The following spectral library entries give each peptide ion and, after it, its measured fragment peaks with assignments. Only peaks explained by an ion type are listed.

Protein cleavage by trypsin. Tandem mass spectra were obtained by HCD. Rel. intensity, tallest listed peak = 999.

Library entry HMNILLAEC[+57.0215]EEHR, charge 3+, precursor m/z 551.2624
productMz:133.0433; int:77; ann:Imm-C(cam) / productMz:175.1192; int:359; ann:y1
productMz:200.1396; int:364; ann:NI-CO internal / productMz:228.1341; int:141; ann:NI internal
productMz:246.0913; int:95; ann:MN internal / productMz:269.1065; int:259; ann:b2
productMz:312.1781; int:291; ann:y2 / productMz:359.1747; int:74; ann:MNI internal
productMz:365.1393; int:226; ann:b3-H2O / productMz:365.6514; int:91; ann:y5²⁺
productMz:383.1501; int:301; ann:b3 / productMz:421.1659; int:126; ann:y6-H2O²⁺
productMz:441.2208; int:210; ann:y3 / productMz:465.6899; int:99; ann:y7²⁺
productMz:468.2395; int:213; ann:a4 / productMz:496.2342; int:999; ann:b4
productMz:570.2632; int:203; ann:y4 / productMz:581.3243; int:120; ann:a5
productMz:609.3184; int:651; ann:b5 / productMz:722.4033; int:183; ann:b6
productMz:730.2949; int:477; ann:y5 / productMz:793.4393; int:71; ann:b7
productMz:859.3343; int:352; ann:y6 / productMz:930.3743; int:567; ann:y7
productMz:1043.4606; int:255; ann:y8
Posterior probability: 99%

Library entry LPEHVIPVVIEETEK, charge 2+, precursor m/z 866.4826
productMz:129.1021; int:121; ann:y1-H2O / productMz:130.0861; int:64; ann:y1-NH3
productMz:147.1130; int:134; ann:y1 / productMz:183.1495; int:119; ann:a2
productMz:197.1286; int:72; ann:PV internal / productMz:209.1397; int:87; ann:HV-CO internal
productMz:211.1444; int:98; ann:b2 / productMz:237.1354; int:158; ann:HV internal
productMz:249.0984; int:65; ann:EH-H2O internal / productMz:258.1452; int:84; ann:y2-H2O
productMz:267.1081; int:156; ann:EH internal / productMz:276.1553; int:66; ann:y2
productMz:296.1961; int:139; ann:PVV internal / productMz:350.2196; int:97; ann:HVI internal
productMz:364.1618; int:217; ann:PEH internal / productMz:366.1765; int:108; ann:EHV internal
productMz:377.2047; int:157; ann:y3 / productMz:409.2789; int:101; ann:VIPV internal
productMz:449.2524; int:135; ann:a4 / productMz:463.2310; int:273; ann:PEHV internal
productMz:477.2462; int:274; ann:b4 / productMz:479.2626; int:64; ann:EHVI internal
productMz:488.2372; int:97; ann:y4-H2O / productMz:506.2451; int:108; ann:y4
productMz:548.3202; int:377; ann:a5 / productMz:576.3149; int:714; ann:b5
productMz:635.2896; int:141; ann:y5 / productMz:661.4063; int:110; ann:a6
productMz:667.3690; int:92; ann:PVVIEE internal / productMz:689.4000; int:374; ann:b6
productMz:696.8916; int:172; ann:y12²⁺ / productMz:748.3729; int:120; ann:y6
productMz:809.9431; int:122; ann:y14²⁺ / productMz:810.4393; int:172; ann:y14²⁺ isotope
productMz:1043.5631; int:999; ann:y9 / productMz:1097.6730; int:64; ann:b10
productMz:1156.6442; int:543; ann:y10 / productMz:1255.7153; int:237; ann:y11
productMz:1392.7759; int:76; ann:y12 / productMz:1521.8280; int:77; ann:y13
Posterior probability: 99%